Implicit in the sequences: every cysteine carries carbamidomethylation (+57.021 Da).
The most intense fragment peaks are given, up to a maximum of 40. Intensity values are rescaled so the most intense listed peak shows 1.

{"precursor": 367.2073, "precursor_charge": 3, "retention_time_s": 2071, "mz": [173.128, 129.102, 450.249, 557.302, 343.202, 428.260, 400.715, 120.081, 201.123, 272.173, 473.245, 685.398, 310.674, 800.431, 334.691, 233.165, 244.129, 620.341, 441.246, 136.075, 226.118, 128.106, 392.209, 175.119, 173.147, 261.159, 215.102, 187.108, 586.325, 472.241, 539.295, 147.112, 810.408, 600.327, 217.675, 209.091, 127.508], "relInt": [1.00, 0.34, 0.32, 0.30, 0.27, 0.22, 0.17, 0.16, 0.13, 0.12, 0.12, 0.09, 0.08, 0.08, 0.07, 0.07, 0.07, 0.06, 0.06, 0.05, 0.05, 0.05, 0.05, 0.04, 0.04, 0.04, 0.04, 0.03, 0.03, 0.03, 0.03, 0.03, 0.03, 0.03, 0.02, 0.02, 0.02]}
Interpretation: SIVDKEGVPR (confident)
Mods: none
Theoretical neutral mass: 1098.6033 Da
Precursor mass error: -3.0 ppm
Backbone bonds with an ion: 7 of 9
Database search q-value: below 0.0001
Observed mass: 1098.600 Da
Order not fixed by the main ion series: S1-I2, G7-V8
Explained peaks:
  173.128 a2
  450.249 y8(2+)
  557.302 y5
  343.202 y6(2+)
  428.260 y4
  400.715 y7(2+)
  201.123 b2
  272.173 y2
  685.398 y6
  800.431 y7
  334.691 y6-NH3(2+)
  244.129 int. DK
  441.246 y8-H2O(2+)
  175.119 y1
  215.102 int. VD
  187.108 int. VD-CO
  472.241 int. VDKE
  539.295 y5-H2O

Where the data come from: The biological material was derived from Cricetulus griseus. Conditions of this sample: strain: CHO-K1 (monoclonal antibody producing); material: cells; medium: SFM-II; treatment: temperature shift to 31 °C. Enzymatic digestion was performed using trypsin. MS2 spectra: HCD, acquired on Orbitrap Eclipse.